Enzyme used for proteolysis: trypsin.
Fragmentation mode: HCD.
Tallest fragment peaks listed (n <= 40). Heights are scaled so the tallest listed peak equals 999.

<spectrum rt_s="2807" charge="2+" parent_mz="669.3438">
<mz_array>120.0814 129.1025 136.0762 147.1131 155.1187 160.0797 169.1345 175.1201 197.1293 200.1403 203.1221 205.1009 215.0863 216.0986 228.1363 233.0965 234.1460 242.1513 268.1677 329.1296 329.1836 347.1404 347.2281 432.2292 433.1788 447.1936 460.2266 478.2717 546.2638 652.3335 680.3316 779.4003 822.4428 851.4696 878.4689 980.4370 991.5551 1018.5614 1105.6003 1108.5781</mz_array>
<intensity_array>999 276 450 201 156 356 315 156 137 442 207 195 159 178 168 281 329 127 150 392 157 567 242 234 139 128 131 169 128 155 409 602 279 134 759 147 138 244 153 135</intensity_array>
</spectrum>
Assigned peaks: y1-H2O = 129.10; y1 = 147.11; int(NI-CO) = 200.14; a2 = 205.10; b2-H2O = 215.09; int(TN) = 216.10; int(NI) = 228.14; b2 = 233.10; y2 = 234.15; b3-H2O = 329.13; int(TNI) = 329.18; b3 = 347.14; y3 = 347.23; a4 = 432.23; int(VSDM) = 433.18; int(SDMI) = 447.19; b4 = 460.23; y4 = 478.27; y6 = 680.33; y7 = 779.40; y8 = 878.47; y9 = 991.56; y10 = 1105.60
First choice: MTNIVVSDMISK
Certainty: 99%
Precursor error: -0.0 ppm; Bonds covered: 9 of 11; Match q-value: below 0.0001; Order not fixed by the main ion series: M1-T2, S7-D8